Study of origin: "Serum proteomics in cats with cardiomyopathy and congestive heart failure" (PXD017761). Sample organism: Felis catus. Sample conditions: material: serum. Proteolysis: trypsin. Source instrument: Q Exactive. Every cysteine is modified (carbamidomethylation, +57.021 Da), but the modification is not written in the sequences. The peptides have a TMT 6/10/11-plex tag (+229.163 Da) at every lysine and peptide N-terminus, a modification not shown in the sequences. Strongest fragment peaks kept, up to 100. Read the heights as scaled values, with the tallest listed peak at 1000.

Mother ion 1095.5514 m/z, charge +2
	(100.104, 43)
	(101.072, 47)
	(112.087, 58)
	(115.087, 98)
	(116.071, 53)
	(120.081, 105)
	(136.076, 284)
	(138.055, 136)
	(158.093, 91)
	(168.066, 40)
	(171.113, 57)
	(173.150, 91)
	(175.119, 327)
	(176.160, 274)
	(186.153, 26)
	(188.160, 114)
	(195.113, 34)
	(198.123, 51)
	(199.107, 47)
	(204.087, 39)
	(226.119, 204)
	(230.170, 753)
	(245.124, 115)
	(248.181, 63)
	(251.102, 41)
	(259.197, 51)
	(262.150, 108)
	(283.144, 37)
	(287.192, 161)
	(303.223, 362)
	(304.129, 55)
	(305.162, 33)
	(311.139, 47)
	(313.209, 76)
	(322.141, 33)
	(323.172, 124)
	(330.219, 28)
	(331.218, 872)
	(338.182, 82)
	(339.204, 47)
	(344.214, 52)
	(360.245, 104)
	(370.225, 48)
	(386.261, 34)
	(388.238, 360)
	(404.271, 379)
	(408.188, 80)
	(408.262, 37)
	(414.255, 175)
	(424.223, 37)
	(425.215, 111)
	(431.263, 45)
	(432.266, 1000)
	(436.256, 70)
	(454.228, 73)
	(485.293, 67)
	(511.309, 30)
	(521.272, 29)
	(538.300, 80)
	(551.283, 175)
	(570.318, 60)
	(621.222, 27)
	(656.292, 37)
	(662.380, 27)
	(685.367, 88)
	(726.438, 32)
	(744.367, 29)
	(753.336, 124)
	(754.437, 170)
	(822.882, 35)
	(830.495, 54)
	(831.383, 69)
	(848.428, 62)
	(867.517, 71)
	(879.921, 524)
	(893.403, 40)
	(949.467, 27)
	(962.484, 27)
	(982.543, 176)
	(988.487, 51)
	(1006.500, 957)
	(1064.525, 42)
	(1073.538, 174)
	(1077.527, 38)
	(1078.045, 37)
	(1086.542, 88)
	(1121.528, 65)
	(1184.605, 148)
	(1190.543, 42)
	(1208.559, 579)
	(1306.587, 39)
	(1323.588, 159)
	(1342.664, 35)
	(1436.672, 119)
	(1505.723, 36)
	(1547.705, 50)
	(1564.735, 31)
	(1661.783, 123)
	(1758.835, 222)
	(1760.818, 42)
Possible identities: no reliable match